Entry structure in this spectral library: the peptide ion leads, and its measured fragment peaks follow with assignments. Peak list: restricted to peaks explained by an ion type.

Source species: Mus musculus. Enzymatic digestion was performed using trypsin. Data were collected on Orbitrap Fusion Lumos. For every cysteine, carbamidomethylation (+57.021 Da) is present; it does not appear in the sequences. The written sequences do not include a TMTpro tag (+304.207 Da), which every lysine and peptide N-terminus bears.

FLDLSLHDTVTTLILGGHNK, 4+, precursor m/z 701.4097
110.072 100 immonium H
120.081 31 immonium F
253.093 14 int. HD
305.216 28 whole tag
351.715 15 y3(2+)
451.324 87 y1
452.285 20 b1
465.286 9 y6(2+)
548.344 8 y2-17
565.370 39 b2
565.836 9 b7(2+)
623.343 38 b8(2+)
664.862 21 b9-18(2+)
673.875 16 b9(2+)
680.399 44 b3
714.404 19 b10-18(2+)
723.411 21 b10(2+)
764.924 15 b11-18(2+)
793.470 24 b4
816.474 33 y5
862.496 16 b5-18
880.517 36 b5
929.550 15 y6
993.598 15 b6
Confidence: 0.99

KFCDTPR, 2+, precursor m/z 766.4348
158.094 8 y1-17
175.120 37 y1
255.145 10 y2-17
272.174 26 y2
305.217 21 whole tag
373.222 100 y3
488.249 8 y4
580.331 15 b4(2+)
737.509 21 b1
757.927 13 parent-17(2+)
1159.657 14 b4
Confidence: 0.95

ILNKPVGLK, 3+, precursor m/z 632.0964
305.216 77 whole tag
390.304 35 a1
418.302 72 b1
451.322 68 y1
531.389 23 b2
539.372 22 b4(2+)
564.406 14 y2
621.430 48 y3
625.431 8 y6(2+)
637.432 11 b6(2+)
645.427 36 b3
660.444 9 int. LNK
665.943 8 b7(2+)
682.456 9 y7(2+)
720.495 8 y4
738.995 9 y8(2+)
817.552 100 y5
1077.730 10 b4
Confidence: 0.99

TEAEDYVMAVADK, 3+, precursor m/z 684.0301
104.053 9 immonium M
136.076 78 immonium Y
203.086 5 int. MA
227.068 3 int. ED-18
231.118 3 int. VM
245.079 5 int. ED
305.218 6 whole tag
316.114 4 int. AED
406.261 8 b1
451.323 25 y1
535.309 12 b2
566.349 23 y2
606.344 14 b3
637.387 40 y3
735.386 12 b4
736.455 13 y4
807.498 8 y5
850.415 100 b5
985.480 7 a6
1013.481 46 b6
1112.546 15 b7
Confidence: 0.99